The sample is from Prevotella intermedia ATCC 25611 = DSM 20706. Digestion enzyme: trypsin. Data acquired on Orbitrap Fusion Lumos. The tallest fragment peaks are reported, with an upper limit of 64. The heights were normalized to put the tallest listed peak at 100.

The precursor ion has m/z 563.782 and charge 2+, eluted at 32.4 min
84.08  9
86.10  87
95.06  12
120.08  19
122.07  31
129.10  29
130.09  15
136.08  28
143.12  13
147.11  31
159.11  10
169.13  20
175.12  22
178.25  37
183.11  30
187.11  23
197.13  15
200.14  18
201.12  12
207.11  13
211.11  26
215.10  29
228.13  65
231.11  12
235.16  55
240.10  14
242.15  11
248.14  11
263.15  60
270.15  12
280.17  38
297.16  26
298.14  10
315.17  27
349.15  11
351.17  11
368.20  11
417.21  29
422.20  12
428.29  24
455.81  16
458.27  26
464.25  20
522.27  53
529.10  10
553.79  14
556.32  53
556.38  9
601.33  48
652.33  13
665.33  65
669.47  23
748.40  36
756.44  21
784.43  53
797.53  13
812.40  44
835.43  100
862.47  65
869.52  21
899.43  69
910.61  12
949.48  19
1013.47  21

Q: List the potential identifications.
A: LNSFETLM(ox)R
How sure: 99%

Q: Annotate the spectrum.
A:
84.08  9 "unknown"
86.10  87 "immonium L/I"
95.06  12 "unknown"
120.08  19 "immonium F"
122.07  31 "unknown"
129.10  29 "unknown"
130.09  15 "unknown"
136.08  28 "unknown"
143.12  13 "unknown"
147.11  31 "unknown"
159.11  10 "unknown"
169.13  20 "unknown"
175.12  22 "y1+"
178.25  37 "unknown"
183.11  30 "unknown"
187.11  23 "unknown"
197.13  15 "unknown"
200.14  18 "a2+"
201.12  12 "unknown"
207.11  13 "unknown"
211.11  26 "b2-NH3+"
215.10  29 "unknown"
228.13  65 "b2+"
231.11  12 "unknown"
235.16  55 "unknown"
240.10  14 "unknown"
242.15  11 "unknown"
248.14  11 "unknown"
263.15  60 "unknown"
270.15  12 "unknown"
280.17  38 "unknown"
297.16  26 "b3-H2O+"
298.14  10 "b3-NH3+"
315.17  27 "b3+"
349.15  11 "internal NSF"
351.17  11 "unknown"
368.20  11 "unknown"
417.21  29 "unknown"
422.20  12 "unknown"
428.29  24 "unknown"
455.81  16 "unknown"
458.27  26 "unknown"
464.25  20 "unknown"
522.27  53 "unknown"
529.10  10 "unknown"
553.79  14 "unknown"
556.32  53 "unknown"
556.38  9 "unknown"
601.33  48 "y5-CH4SO+"
652.33  13 "unknown"
665.33  65 "y5+"
669.47  23 "unknown"
748.40  36 "y6-CH4SO+"
756.44  21 "unknown"
784.43  53 "unknown"
797.53  13 "unknown"
812.40  44 "y6+"
835.43  100 "y7-CH4SO+"
862.47  65 "unknown"
869.52  21 "unknown"
899.43  69 "y7+"
910.61  12 "unknown"
949.48  19 "y8-CH4SO+"
1013.47  21 "y8+"

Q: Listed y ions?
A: y1, y5, y6, y7 and y8.

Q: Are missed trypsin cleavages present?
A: No missed cleavages.